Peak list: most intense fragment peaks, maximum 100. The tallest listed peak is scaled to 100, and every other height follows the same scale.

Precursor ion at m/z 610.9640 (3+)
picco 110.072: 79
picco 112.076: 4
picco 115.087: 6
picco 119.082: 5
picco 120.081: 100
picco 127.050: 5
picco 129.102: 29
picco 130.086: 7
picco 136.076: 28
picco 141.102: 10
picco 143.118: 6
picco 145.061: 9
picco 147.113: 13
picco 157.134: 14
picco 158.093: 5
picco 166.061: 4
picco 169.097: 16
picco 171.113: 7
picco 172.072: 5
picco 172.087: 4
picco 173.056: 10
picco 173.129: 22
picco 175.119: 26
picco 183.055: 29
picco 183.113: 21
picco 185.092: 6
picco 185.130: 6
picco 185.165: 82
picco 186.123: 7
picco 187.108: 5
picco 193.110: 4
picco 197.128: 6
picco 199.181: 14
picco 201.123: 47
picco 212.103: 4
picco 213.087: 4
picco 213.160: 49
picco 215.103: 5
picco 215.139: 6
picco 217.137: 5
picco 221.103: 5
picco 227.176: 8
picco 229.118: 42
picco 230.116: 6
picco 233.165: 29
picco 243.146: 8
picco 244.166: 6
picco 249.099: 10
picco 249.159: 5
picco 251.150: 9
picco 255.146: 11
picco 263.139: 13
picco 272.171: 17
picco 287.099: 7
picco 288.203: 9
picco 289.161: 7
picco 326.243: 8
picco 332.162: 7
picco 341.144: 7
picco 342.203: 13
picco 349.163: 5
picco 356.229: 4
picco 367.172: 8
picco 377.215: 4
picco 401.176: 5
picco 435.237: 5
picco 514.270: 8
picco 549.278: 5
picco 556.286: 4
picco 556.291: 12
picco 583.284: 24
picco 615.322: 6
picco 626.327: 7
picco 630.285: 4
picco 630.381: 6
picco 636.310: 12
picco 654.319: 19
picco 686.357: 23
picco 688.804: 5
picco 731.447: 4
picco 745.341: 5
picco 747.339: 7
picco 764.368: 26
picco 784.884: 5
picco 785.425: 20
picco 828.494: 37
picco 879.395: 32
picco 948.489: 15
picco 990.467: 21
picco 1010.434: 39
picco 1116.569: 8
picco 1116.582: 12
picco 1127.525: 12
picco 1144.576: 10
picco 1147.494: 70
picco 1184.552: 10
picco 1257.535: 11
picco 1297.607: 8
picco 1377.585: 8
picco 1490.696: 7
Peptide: LDLLTQHMDQSNYPR
Certainty: 99%
Mods: none
Monoisotopic mass: 1829.8730 Da
Precursor error: -1.6 ppm
Share of listed intensity explained: 34%
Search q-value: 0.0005
Identified fragments: y1 at 175.119, y2 at 272.171, y3 at 435.237, y4 at 549.278, y5 at 636.310, y6 at 764.368, y7 at 879.395, y8 at 1010.434, y9 at 1147.494, y11++ at 688.804, y12++ at 745.341, b2 at 229.118, b3 at 342.203, y1-NH3 at 158.093, y2-NH3 at 255.146, y6-NH3 at 747.339, y10-H2O at 1257.535, a2 at 201.123, int TQH-H2O at 349.163, int TQH at 367.172, imm H at 110.072, imm Y at 136.076

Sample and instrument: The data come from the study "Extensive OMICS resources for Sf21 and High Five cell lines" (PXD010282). The study's record names Spodoptera frugiperda and Trichoplusia ni. The sample: strain: Sf21; material: cells; extract: tryptic peptides, high pH reversed-phase prefractionated; method: MaxQuant Andromeda peak list, HCD FTMS. Protease used: trypsin. The peak lists were processed by MaxQuant, which moves fragments of known charge to their 1+ m/z.